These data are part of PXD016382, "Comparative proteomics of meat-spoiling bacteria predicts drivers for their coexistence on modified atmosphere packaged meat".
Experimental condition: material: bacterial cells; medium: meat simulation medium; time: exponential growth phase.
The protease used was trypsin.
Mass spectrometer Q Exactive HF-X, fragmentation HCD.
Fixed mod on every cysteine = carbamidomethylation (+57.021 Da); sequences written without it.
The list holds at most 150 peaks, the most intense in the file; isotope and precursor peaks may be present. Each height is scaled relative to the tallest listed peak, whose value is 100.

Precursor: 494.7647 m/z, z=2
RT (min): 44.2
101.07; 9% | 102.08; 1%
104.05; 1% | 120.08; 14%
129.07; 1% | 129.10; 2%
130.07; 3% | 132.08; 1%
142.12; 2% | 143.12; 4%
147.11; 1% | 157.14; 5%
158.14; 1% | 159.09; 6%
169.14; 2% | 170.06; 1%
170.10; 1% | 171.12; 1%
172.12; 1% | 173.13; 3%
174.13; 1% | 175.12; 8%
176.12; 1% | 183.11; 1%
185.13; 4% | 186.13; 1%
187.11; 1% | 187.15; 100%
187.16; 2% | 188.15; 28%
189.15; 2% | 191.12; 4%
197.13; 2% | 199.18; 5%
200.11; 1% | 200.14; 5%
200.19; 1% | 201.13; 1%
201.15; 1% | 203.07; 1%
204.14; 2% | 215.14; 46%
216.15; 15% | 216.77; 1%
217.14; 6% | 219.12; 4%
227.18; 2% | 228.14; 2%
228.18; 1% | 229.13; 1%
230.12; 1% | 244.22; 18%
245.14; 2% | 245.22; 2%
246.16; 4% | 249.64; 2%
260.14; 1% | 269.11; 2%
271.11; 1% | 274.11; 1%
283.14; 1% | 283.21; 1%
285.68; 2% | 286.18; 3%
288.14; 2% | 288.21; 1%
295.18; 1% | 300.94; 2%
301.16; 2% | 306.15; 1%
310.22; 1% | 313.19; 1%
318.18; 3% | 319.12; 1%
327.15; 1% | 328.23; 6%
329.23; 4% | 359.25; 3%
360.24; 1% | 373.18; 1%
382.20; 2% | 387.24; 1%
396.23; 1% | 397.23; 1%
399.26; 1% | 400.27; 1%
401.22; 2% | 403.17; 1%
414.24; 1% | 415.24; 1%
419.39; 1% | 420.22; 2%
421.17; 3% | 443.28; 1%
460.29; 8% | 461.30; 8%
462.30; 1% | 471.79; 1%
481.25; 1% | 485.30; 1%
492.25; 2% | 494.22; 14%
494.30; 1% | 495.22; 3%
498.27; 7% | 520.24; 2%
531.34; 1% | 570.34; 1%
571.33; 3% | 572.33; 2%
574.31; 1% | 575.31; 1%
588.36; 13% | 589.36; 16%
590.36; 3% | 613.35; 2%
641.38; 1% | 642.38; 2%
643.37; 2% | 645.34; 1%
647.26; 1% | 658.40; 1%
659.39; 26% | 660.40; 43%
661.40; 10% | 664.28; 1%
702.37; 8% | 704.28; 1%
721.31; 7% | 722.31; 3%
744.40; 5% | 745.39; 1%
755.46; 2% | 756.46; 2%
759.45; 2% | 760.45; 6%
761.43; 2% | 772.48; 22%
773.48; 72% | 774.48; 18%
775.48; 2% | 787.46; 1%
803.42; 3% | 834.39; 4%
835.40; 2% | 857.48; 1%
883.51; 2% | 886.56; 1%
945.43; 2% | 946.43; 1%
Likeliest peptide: MLMNLNPR
How sure: very weak, 35%
Lower-ranked matches: none
Precursor neutral mass: 987.515 Da
Annotation: 104.05 immonium M, 175.12 y1, 176.12 y1 13C, 217.14 a2, 245.14 b2, 613.35 y5, 744.40 y6, 857.48 y7